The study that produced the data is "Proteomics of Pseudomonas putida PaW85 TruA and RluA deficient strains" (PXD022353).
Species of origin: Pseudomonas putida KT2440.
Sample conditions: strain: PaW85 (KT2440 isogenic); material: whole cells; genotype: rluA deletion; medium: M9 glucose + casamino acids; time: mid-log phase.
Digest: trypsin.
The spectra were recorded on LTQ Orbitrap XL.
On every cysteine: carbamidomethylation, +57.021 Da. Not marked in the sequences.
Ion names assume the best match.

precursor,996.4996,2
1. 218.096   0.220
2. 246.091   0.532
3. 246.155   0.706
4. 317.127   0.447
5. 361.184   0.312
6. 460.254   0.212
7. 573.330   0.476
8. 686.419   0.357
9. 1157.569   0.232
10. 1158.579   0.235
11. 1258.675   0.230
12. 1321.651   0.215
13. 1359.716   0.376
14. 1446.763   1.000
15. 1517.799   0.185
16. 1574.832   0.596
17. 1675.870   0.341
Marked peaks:
218.096	a2
246.091	b2
246.155	y2
317.127	b3
361.184	y3
460.254	y4
573.330	y5
686.419	y6
1258.675	y11
1359.716	y12
1446.763	y13
1517.799	y14
1574.832	y15
1675.870	y16
Peptide: NMATGASTCDLAIILVDAR (confidence 99%)
Mods: only the fixed ones
Chemical formula: C82H142N24O29S2
Mass error: +1.5 ppm
Bond coverage: 12 of 18
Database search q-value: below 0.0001
Protein match: Sulfate adenylyltransferase subunit 1 (cysNC, Q88NA8)
Location: 120-138
Species: Pseudomonas putida
Order not shown by the fragments: N1-M2, C9-I13, A18-R19